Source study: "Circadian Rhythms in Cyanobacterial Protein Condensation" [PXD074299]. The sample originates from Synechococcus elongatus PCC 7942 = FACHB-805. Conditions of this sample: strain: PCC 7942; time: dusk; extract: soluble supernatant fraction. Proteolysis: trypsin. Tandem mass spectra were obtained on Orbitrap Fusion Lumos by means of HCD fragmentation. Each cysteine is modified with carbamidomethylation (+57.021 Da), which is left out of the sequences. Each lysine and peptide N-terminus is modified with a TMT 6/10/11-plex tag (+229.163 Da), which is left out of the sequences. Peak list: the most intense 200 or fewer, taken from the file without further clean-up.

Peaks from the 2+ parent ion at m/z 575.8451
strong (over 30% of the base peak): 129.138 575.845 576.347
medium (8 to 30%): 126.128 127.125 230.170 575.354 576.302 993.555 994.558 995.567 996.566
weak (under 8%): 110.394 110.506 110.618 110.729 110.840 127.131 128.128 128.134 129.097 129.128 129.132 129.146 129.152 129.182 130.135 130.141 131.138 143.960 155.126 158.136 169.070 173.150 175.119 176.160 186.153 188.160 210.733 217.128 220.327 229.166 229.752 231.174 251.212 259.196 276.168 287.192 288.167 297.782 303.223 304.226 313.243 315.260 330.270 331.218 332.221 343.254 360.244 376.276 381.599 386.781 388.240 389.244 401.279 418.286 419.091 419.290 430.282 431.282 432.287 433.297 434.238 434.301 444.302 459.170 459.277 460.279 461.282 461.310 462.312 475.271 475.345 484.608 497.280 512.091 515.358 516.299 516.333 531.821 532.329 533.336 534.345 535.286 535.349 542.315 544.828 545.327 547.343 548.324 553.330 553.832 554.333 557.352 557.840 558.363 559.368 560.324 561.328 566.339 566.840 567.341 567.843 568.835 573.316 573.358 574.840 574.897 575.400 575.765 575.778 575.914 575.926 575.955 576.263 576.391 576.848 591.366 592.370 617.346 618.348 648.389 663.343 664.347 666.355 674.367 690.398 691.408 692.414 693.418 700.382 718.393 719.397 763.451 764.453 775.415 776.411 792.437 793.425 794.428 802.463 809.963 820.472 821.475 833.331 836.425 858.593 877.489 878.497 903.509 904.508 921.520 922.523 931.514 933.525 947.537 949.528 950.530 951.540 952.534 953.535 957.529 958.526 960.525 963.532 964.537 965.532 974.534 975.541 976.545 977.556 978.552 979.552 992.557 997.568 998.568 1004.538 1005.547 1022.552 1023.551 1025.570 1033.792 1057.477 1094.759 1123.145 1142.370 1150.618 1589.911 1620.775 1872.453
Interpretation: TGATGTGK
Posterior probability: 0.99
Elemental formula: C43[13C]8H89N11[15N]2O16
Mass error: -0.2 ppm
Backbone bonds with an ion: 7 of 7
Protein: Circadian clock oscillator protein KaiC (kaiC, Q79PF4)
Protein positions: 287-294
Species: Synechococcus elongatus
Termini: one end was not made by the enzyme
Order not fixed by the main ion series: none
Ions assigned: reporter ion (126.128) | reporter ion (127.125) | reporter ion (127.131) | reporter ion (128.128) | reporter ion (128.134) | reporter ion (129.128) | reporter ion (129.132) | reporter ion (129.138) | reporter ion (130.135) | reporter ion (130.141) | reporter ion (131.138) | tag ion (230.170) | tag ion isotope (231.174) | a1 (303.223) | a1 isotope (304.226) | b1 (331.218) | b1 isotope (332.221) | a2 (360.244) | y1 (376.276) | b2 (388.240) | b2 isotope (389.244) | a3 (431.282) | a3 isotope (432.287) | y2 (433.297) | y2 isotope (434.301) | b3 (459.277) | b3 isotope (460.279) | y3-H2O (516.333) | a4 (532.329) | a4 isotope (533.336) | y3 (534.345) | y3 isotope (535.349) | b4-H2O (542.315) | b4 (560.324) | b4 isotope (561.328) | precursor-H2O^2+ (566.840) | precursor-H2O^2+ isotope (567.341) | precursor-H2O^2+ 2nd isotope (567.843) | y4-H2O (573.358) | precursor^2+ (575.845) | y4 (591.366) | y4 isotope (592.370) | b5 (617.346) | b5 isotope (618.348) | a6 (690.398) | a6 isotope (691.408) | y5 (692.414) | y5 isotope (693.418) | b6-H2O (700.382) | b6 (718.393) | b6 isotope (719.397) | y6 (763.451) | y6 isotope (764.453) | b7 (775.415) | b7 isotope (776.411) | y7-H2O (802.463) | y7 (820.472) | y7 isotope (821.475)